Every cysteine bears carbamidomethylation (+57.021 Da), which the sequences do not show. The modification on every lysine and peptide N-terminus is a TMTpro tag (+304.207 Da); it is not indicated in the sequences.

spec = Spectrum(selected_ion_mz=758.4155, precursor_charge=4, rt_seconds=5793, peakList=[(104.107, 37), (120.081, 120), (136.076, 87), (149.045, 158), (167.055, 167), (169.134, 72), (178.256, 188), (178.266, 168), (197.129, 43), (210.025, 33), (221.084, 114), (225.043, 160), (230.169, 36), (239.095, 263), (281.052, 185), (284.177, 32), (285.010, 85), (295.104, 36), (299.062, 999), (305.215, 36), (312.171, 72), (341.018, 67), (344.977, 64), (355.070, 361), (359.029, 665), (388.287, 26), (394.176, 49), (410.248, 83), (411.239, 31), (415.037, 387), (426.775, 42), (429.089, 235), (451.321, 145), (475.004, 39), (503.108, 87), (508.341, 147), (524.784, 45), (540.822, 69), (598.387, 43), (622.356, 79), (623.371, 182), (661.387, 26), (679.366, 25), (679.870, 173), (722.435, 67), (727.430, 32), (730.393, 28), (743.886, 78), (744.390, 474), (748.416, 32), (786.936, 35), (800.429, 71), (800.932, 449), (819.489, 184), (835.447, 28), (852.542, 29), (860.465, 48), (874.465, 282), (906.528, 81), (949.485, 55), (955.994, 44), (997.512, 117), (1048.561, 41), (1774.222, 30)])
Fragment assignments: 451.321 y1; 508.341 y2; 623.371 y3; 722.435 y4; 819.489 y5; 410.248 y5++; 906.528 y6; 852.542 b2; 426.775 b2++; 540.822 b4++; 622.356 b5++; 679.870 b6++; 744.390 b7++; 800.932 b8++; 874.465 b9++; 955.994 b10++; 997.512 b11-H2O++; 120.081 imm(F); 136.076 imm(Y); 305.215 intact tag
Putative peptide: DKPMYDEIFYTLSPVDGK
How sure: very high, 99%
Next best: nothing close
Mods: only the fixed ones; Chemical formula: C121[13C]21H219N23[15N]6O40S; Intensity explained: 35%; Cleavages seen: 14 of 17; Species: Mus musculus

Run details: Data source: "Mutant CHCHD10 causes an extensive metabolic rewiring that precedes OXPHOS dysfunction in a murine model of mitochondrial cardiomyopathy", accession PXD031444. The sample originates from Mus musculus. Sample details: material: heart. The protease here was trypsin. The peptide ions were fragmented by HCD; the mass spectrometer was Orbitrap Fusion Lumos.